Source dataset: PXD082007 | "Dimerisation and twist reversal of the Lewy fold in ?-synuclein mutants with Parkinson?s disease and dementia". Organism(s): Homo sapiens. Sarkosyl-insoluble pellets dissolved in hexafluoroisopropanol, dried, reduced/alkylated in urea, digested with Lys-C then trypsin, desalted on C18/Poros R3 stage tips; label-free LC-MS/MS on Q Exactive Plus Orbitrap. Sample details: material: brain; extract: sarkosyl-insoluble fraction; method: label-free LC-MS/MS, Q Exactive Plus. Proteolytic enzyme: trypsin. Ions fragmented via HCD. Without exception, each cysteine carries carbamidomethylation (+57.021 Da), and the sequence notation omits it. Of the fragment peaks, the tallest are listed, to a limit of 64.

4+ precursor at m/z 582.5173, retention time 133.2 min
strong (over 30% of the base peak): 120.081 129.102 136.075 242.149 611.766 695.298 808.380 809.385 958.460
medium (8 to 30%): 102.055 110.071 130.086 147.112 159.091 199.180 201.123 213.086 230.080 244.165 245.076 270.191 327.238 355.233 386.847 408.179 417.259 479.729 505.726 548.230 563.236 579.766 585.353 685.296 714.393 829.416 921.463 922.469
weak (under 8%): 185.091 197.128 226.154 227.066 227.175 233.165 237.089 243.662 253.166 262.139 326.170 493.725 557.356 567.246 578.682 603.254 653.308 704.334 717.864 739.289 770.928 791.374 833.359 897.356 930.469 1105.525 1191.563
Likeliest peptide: LRFPAEDEFPDLSAHNNHM[+15.9949]A, very high
Modified residues: oxidation on M19; Precursor error: -1.5 ppm; Intensity explained: 43%; Cleavages seen: 12 of 19; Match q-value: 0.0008; Protein's organism: Homo sapiens; Observed mass: 2326.040 Da; Cleavage: one end was not made by the enzyme; Residues the ladder does not order: L1-R2, P4-A5, S13-A14, H15-H18, M19-A20
What each peak is: 237.089: y2+, 739.289: y6+, 897.356: y8+, 505.726: y9++, 563.236: y10++, 611.766: y11++, 408.179: y11+++, 685.296: y12++, 270.191: b2+, 417.259: b3+, 585.353: b5+, 714.393: b6+, 829.416: b7+, 958.460: b8+, 479.729: b8++, 1105.525: b9+, 833.359: y8-CH4SO+, 579.766: y11-CH4SO++, 603.254: y11-NH3++, 253.166: b2-NH3+, 557.356: a5+, 930.469: a8+, 326.170: PDL internal, 102.055: E immonium, 110.071: H immonium, 120.081: F immonium